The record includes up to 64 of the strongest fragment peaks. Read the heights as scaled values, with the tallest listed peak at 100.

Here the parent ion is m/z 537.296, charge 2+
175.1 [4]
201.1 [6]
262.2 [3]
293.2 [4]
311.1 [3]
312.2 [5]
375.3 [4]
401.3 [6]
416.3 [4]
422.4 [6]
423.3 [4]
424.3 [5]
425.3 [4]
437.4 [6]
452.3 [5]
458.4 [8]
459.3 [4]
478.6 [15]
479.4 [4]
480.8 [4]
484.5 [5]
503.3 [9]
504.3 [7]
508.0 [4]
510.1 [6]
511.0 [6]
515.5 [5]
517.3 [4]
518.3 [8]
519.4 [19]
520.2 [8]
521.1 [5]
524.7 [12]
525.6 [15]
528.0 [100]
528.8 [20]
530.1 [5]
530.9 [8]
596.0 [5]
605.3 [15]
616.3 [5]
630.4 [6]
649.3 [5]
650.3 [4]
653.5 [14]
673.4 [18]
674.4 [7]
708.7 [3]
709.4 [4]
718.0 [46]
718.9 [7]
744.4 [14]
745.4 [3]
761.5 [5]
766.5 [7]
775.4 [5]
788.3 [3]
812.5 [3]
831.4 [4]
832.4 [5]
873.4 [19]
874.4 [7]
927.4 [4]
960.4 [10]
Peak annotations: y2 +DK 262.2 | y3 +L 375.3 | y4 +Q 503.3 | y5 +I 616.3 | y6 +G 673.4 | y7 +A 744.4 | y8 +E 873.4 | y9 +S 960.4 | b2 +IS 201.1 | b4 +EA 401.3 | b5 +G 458.4 | b8 +IQL 812.5 | b9 +D 927.4 | b3-H2O 312.2 | parent-H2O^2 528.0 | y6 13C 674.4 | y7 13C 745.4 | y8 13C 874.4
Top candidate: ISEAGIQLDK
Confidence in the match: almost certain, 99%
Theoretical neutral mass: 1072.5764 Da; Intensity explained: 40%; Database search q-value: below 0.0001; Residues the ladder does not order: none

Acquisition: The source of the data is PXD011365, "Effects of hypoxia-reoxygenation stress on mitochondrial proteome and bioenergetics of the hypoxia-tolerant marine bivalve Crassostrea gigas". Species: Magallana gigas. Conditions of this sample: material: gill mitochondria; extract: phosphoprotein-enriched mitochondrial proteins. Protease: trypsin. MS2 resolution: low (0.5 m/z tolerance).